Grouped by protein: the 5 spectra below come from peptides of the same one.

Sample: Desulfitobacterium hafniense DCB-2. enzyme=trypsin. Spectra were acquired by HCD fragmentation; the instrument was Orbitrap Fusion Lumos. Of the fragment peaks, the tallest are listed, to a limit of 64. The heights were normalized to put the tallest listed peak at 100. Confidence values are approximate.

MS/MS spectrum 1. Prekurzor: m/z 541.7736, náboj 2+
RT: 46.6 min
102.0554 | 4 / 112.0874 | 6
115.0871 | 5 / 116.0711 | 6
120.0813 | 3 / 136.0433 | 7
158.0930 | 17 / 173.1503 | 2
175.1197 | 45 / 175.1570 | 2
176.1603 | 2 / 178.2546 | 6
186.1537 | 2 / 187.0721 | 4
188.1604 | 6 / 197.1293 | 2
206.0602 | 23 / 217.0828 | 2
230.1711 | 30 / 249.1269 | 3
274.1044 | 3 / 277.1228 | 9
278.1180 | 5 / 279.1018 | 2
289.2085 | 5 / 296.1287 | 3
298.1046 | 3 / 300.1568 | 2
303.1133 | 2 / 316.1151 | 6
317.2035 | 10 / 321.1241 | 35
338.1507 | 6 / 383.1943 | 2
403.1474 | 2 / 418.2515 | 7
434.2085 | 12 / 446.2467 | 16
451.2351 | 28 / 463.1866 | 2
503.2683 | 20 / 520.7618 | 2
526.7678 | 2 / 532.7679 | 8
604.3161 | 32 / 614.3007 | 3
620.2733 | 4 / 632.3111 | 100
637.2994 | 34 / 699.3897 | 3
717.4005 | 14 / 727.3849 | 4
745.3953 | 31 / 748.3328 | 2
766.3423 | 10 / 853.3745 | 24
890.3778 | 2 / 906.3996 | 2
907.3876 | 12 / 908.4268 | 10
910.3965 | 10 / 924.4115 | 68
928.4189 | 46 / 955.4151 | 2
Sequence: (tmt)-SEGEIM(diox)R 90%
Peak assignments: immonium E 102.0554; immonium R-NH3 112.0874; y1-NH3 158.0930; y1 175.1197; int. EG 187.0721; tag ion 230.1711; int. IM(diox)-CO 249.1269; int. IM(diox) 277.1228; a1 289.2085; int. EGE-H2O 298.1046; int. GEI 300.1568; int. EGE 316.1151; b1 317.2035; y2-NH3 321.1241; y2 338.1507; a2 418.2515; y3-NH3 434.2085; b2 446.2467; y3 451.2351; int. GEIM(diox) 463.1866; b3 503.2683; parent-H2O 2+ 532.7679; a4 604.3161; b4-H2O 614.3007; y5-NH3 620.2733; b4 632.3111; y5 637.2994; a5 717.4005; b5-H2O 727.3849; b5 745.3953; y6-H2O 748.3328; y6 766.3423; b6 908.4268

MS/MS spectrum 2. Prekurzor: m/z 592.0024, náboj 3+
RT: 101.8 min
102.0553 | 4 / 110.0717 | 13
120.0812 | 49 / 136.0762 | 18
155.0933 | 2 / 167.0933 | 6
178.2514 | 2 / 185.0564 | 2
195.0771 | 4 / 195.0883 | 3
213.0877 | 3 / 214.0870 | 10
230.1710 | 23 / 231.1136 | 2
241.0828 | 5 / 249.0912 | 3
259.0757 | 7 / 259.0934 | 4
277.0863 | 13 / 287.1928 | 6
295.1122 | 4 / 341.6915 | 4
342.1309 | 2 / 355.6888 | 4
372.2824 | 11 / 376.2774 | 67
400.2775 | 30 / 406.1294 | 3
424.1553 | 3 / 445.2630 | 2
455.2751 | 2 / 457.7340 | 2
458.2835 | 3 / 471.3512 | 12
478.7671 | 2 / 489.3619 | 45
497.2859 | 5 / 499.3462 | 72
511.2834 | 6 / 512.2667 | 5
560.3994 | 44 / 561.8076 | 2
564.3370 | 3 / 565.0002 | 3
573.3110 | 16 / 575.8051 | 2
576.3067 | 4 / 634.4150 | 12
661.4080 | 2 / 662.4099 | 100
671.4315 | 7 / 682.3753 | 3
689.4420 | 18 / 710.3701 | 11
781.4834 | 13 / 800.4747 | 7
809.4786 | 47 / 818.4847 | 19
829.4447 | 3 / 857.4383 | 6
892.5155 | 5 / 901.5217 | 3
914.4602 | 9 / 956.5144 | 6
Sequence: (tmt)-GLVYFM(ox)EEALK(tmt) 99%
Peak assignments: immonium E 102.0553; immonium F 120.0812; immonium Y 136.0762; tag ion 230.1710; int. EE-H2O 241.0828; int. M(ox)E-CO 249.0912; int. M(ox)E-H2O 259.0757; int. EE 259.0934; int. M(ox)E 277.0863; b1 287.1928; int. FM(ox) 295.1122; a2 372.2824; y1 376.2774; b2 400.2775; int. M(ox)EE 406.1294; int. FM(ox)E 424.1553; a3 471.3512; y2 489.3619; b3 499.3462; y3 560.3994; a4 634.4150; b4 662.4099; y4-H2O 671.4315; y4 689.4420; a5 781.4834; y5-H2O 800.4747; b5 809.4786; y5 818.4847; b6-CH4SO 892.5155; y6-CH4SO 901.5217; b6 956.5144

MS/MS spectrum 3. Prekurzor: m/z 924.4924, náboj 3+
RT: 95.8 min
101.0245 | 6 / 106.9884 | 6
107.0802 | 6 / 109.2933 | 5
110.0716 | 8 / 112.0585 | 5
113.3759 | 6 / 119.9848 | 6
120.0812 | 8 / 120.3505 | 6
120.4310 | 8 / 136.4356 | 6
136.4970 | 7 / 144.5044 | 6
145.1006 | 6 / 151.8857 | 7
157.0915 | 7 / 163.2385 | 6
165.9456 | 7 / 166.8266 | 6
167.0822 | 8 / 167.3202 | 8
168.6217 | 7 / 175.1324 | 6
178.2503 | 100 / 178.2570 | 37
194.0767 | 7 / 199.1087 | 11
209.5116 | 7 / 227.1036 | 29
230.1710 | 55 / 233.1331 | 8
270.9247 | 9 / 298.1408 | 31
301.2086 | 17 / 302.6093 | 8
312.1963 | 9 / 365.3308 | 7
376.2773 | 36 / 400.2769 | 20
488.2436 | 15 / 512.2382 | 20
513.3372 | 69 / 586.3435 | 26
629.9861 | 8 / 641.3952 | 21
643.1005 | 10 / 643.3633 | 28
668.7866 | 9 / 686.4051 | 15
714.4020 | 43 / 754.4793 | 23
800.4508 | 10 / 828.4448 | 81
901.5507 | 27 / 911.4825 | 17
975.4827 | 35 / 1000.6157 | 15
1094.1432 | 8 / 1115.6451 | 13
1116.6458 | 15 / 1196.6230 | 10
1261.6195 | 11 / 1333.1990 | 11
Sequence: (tmt)-AVGEGANM(ox)PSTPEAVDVFLQHK(tmt) 99%
Peak assignments: immonium H 110.0716; immonium F 120.0812; int. TP 199.1087; int. PE 227.1036; tag ion 230.1710; int. PEA 298.1408; b1 301.2086; y1 376.2773; b2 400.2769; int. PSTPE 512.2382; y2 513.3372; b4 586.3435; y3 641.3952; b5 643.3633; a6 686.4051; b6 714.4020; y4 754.4793; a7 800.4508; b7 828.4448; y5 901.5507; b8-CH4SO 911.4825; b8 975.4827; y6 1000.6157; y7 1115.6451; y7 isotope 1116.6458; b11-CH4SO 1196.6230

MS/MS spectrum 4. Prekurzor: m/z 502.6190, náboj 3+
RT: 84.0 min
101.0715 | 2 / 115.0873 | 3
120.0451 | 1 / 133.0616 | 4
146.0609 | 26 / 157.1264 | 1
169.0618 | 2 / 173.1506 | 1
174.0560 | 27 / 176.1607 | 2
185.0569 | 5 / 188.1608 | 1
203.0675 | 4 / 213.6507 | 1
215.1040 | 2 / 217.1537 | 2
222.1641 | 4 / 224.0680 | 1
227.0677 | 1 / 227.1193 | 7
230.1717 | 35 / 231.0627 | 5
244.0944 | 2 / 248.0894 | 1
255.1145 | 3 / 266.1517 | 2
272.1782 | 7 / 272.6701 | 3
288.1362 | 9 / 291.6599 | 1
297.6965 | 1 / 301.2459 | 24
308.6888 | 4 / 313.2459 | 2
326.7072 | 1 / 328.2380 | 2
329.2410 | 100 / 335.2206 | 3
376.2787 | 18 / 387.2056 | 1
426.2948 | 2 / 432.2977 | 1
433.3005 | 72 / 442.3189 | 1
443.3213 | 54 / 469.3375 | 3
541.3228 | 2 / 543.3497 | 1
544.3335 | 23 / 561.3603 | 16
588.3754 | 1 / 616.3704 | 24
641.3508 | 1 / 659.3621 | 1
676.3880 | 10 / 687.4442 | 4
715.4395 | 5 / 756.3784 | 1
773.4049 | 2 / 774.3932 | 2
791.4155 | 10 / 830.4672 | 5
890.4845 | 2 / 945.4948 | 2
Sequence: (tmt)-VPW(kyn)VDDQGK(tmt) 90%
Peak assignments: immonium Q 101.0715; int. DD-CO 203.0675; int. VD 215.1040; y2 2+ 217.1537; tag ion 230.1717; int. DD 231.0627; int. DQ 244.0944; y3-NH3 2+ 272.6701; int. PW(kyn) 288.1362; a1 301.2459; b1 329.2410; y1 376.2787; y5-H2O 2+ 387.2056; b2 426.2948; y2 433.3005; y3-H2O 543.3497; y3-NH3 544.3335; y3 561.3603; a3 588.3754; b3 616.3704; y4-NH3 659.3621; y4 676.3880; a4 687.4442; b4 715.4395; y5-H2O 773.4049; y5-NH3 774.3932; y5 791.4155; b5 830.4672; y6 890.4845; b6 945.4948

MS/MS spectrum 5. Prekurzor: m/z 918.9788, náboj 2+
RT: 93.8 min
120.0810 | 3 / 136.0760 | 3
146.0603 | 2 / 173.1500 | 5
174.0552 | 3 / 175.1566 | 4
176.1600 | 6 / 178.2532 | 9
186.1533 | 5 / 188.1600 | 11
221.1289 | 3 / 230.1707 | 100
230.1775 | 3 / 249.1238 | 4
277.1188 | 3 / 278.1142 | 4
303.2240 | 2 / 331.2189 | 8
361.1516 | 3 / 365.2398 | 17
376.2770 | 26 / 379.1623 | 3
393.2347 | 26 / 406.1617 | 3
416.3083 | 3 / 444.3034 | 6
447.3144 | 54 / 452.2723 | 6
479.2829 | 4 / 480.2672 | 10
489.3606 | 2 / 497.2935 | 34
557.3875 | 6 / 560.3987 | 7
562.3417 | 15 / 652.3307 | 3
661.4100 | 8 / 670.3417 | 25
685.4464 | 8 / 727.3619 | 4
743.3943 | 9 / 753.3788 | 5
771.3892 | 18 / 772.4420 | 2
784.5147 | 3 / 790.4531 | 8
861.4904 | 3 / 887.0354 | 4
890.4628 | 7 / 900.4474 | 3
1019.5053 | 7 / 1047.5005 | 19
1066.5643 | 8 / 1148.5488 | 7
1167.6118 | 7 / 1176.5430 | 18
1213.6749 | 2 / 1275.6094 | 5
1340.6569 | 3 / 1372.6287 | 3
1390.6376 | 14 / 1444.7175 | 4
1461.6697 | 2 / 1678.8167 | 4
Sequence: (tmt)-YSW(kyn)TFEEVDAK(tmt) 90%
Peak assignments: immonium F 120.0810; immonium Y 136.0760; int. TF-CO 221.1289; tag ion 230.1707; int. TF 249.1238; int. FE 277.1188; int. SW(kyn) 278.1142; int. SW(kyn)T-H2O 361.1516; a1 365.2398; y1 376.2770; int. SW(kyn)T 379.1623; b1 393.2347; int. FEE 406.1617; y2 447.3144; a2 452.2723; b2 480.2672; y3 562.3417; b3-H2O 652.3307; y4 661.4100; b3 670.3417; a4 743.3943; b4-H2O 753.3788; b4 771.3892; y5-H2O 772.4420; y5 790.4531; b5-H2O 900.4474; a6 1019.5053; b6 1047.5005; y7 1066.5643; a7 1148.5488; y8 1167.6118; b7 1176.5430; b8 1275.6094; y9-NH3 1340.6569; b9-H2O 1372.6287; b9 1390.6376; y10 1444.7175; b10 1461.6697

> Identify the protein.
Glutamate dehydrogenase (Dhaf_4852, B8G0B1).

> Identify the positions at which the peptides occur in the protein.
VPWVDDQGK (62-70), SEGEIMR (136-142), GLVYFMEEALK (211-221), AVGEGANMPSTPEAVDVFLQHK (338-359), YSWTFEEVDAK (387-397).

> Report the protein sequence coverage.
Together they cover 60 out of 444 residues (14%).